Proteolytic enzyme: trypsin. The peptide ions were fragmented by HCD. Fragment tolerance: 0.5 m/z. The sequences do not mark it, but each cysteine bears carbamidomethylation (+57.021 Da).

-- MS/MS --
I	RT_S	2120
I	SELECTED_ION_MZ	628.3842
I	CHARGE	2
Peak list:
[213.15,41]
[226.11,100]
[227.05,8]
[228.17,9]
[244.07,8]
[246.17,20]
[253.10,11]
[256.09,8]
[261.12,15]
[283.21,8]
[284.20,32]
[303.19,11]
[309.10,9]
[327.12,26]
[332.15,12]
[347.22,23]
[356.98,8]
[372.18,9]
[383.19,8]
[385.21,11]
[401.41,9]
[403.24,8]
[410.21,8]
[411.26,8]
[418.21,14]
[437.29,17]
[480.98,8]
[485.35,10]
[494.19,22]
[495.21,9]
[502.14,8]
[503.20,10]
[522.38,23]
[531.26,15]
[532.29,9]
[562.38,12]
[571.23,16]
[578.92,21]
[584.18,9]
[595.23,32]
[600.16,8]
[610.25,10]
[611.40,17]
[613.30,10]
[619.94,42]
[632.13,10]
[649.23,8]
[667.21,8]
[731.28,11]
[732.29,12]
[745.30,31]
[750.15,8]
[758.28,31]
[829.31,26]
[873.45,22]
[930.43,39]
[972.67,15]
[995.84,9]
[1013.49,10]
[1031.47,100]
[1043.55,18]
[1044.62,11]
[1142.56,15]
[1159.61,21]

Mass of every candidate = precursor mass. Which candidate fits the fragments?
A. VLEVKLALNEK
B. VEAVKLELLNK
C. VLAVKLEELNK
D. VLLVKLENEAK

The peptide is VLAVKLEELNK (C). Number of matched b and y ions: 5 for A, 5 for B, 15 for C and 6 for D.

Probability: 99%
Ions assigned: {"y2+": 261.12, "y4+": 503.20, "y6+": 745.30, "y7+": 873.45, "y7++": 437.29, "y8+": 972.67, "y9+": 1043.55, "y9++": 522.38, "y10++": 578.92, "b2+": 213.15, "b3+": 284.20, "b4+": 383.19, "y2-NH3+": 244.07, "a3+": 256.09, "y9+ iso1": 1044.62}